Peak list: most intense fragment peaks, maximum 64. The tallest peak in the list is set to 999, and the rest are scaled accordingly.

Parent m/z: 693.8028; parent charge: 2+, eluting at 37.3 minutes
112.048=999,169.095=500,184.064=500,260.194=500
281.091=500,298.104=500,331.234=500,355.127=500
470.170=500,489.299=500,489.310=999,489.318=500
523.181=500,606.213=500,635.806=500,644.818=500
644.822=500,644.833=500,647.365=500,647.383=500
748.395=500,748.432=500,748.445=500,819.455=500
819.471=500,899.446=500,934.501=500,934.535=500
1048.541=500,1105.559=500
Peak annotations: 260.194 [y2] | 331.234 [y3] | 470.170 [b7-H3PO4] | 489.299 [y5] | 644.818 [precursor-H3PO4++] | 647.365 [y7] | 748.432 [y8] | 819.455 [y9] | 934.501 [y10] | 1048.541 [y12] | 1105.559 [y13]
Putative peptide: GGS[Phospho]GGGDATGTSAALK
Confidence: 0.99
Other contenders: n/a
Formula: C51H88N17O26P; Monoisotopic mass: 1385.5824 Da; Intensity explained: 34%; Source protein: Uncharacterized protein (CHLRE_06g263250v5, A0A2K3DMT2); Protein positions: 3020-3035; Order not shown by the fragments: G1-S3, G10-T11, S12-A13, L15-K16

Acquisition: The sample derives from Chlamydomonas reinhardtii. Proteins were proteolysed with trypsin. Analysis was carried out on TripleTOF 5600.